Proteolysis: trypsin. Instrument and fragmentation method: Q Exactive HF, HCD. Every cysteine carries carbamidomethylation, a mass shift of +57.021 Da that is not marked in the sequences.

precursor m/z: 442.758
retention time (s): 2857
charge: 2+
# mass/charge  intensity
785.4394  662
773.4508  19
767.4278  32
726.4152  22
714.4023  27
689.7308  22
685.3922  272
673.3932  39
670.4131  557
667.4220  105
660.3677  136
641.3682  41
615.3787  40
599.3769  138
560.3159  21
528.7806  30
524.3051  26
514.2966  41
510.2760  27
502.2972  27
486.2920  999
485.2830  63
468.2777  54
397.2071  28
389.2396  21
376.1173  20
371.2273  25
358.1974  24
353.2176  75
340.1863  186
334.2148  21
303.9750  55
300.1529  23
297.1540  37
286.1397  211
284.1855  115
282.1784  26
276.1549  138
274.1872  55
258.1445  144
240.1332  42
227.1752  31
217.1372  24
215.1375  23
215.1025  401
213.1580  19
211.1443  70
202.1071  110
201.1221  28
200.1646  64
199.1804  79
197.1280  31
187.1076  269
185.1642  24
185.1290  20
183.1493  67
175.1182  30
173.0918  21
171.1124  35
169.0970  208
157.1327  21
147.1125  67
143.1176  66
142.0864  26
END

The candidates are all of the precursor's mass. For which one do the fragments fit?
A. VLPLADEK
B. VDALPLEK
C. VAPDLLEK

Answer: B
b and y ions matched in the spectrum: 4 for A, 9 for B and 6 for C.

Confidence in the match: near certain
Fragment ions:
- y1, 147.1125
- y2, 276.1549
- y3, 389.2396
- y4, 486.2920
- y5, 599.3769
- y6, 670.4131
- y7, 785.4394
- b2, 215.1025
- b3, 286.1397
- y3-H2O, 371.2273
- y4-H2O, 468.2777
- y7-H2O, 767.4278
- a2, 187.1076
- a3, 258.1445
- AL-CO internal, 157.1327
- LP-CO internal, 183.1493
- AL internal, 185.1290
- LP internal, 211.1443
- ALP internal, 282.1784
- DAL internal, 300.1529
- PLE internal, 340.1863
- DALP internal, 397.2071